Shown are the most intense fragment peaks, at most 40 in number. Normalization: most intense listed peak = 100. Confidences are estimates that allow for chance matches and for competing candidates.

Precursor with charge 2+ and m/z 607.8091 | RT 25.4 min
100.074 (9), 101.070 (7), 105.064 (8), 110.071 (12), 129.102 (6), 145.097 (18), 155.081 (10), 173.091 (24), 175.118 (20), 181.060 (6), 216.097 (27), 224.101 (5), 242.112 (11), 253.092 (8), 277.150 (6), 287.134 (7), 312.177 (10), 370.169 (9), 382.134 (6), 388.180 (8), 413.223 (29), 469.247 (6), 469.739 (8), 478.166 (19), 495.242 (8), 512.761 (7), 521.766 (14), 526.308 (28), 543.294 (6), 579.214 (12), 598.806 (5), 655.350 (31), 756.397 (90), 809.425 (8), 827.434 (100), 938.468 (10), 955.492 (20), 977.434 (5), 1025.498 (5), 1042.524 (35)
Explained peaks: 175.118 = y1 +R; 312.177 = y2 +H; 413.223 = y3 +T; 526.308 = y4 +I; 655.350 = y5 +E; 756.397 = y6 +T; 827.434 = y7 +A; 955.492 = y8 +Q; 1042.524 = y9 +S; 521.766 = y9++; 173.091 = b2 +AT; 388.180 = b4 +SQ; 809.425 = y7-H2O; 938.468 = y8-NH3; 469.247 = y8-H2O++; 469.739 = y8-NH3++; 1025.498 = y9-NH3; 512.761 = y9-H2O++; 155.081 = b2-H2O; 242.112 = b3-H2O; 370.169 = b4-H2O; 145.097 = a2; 598.806 = parent-H2O++; 216.097 = int SQ; 287.134 = int SQA; 101.070 = imm(Q); 110.071 = imm(H)
Sequence: ATSQATEITHR
Confidence in the match: 0.99
Theoretical neutral mass: 1213.6051 Da
Precursor error: -1.2 ppm
Bonds covered: 9 of 10
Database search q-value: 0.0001
Measured neutral mass: 1213.604 Da
Residues whose order the peaks leave open: A1-T2

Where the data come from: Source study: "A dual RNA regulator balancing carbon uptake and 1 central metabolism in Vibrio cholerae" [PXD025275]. The sample originates from Vibrio cholerae O1 biovar El Tor str. N16961. Experimental condition: material: cell lysate immunoprecipitate; genotype: wild type with SPA-tagged vcdP over-expression plasmid; treatment: anti-FLAG pull-down; medium: LB; time: mid-log phase. Digestion enzyme: trypsin. How were the spectra acquired? On Q Exactive Plus, using HCD.